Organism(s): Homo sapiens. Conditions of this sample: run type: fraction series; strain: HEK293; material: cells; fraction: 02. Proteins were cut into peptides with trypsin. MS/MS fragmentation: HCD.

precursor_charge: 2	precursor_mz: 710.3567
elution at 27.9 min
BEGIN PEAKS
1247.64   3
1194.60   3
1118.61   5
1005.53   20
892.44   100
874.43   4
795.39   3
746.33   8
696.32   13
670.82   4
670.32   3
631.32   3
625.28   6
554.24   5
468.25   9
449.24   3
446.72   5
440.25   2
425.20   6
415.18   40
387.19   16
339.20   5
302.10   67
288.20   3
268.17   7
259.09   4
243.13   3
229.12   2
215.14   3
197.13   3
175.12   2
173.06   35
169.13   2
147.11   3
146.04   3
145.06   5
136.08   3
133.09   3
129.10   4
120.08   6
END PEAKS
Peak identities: y1 +K = 147.11, y3 +YD = 425.20, y4 +E = 554.24, y5 +A = 625.28, y6 +A = 696.32, y7 +V = 795.39, y8 +P = 892.44, y8²⁺ = 446.72, y9 +I = 1005.53, y10 +I = 1118.61, y11 +E = 1247.64, b1 +[+43.0058]-E = 173.06, b2 +E = 302.10, b3 +I = 415.18, y1-H2O = 129.10, y8-H2O = 874.43, a1 = 145.06, a3 = 387.19, int. PV-CO = 169.13, int. PV = 197.13, int. EI-CO = 215.14, int. EI = 243.13, int. PVA = 268.17, int. PVAA = 339.20, int. PVAAE = 468.25, immonium Y = 136.08
Putative peptide: [+43.0058]-EEIIPVAAEYDK
Reliability: 99%
Modifications: carbamylation on the N-terminus | Chemical formula: C63H98N14O23 | Intensity explained: 89% | Protein: Medium-chain specific acyl-CoA dehydrogenase, mitochondrial (ACADM, P11310) | Protein positions: 58-69 | Observed mass: 1418.699 Da | Residues the ladder does not order: Y10-D11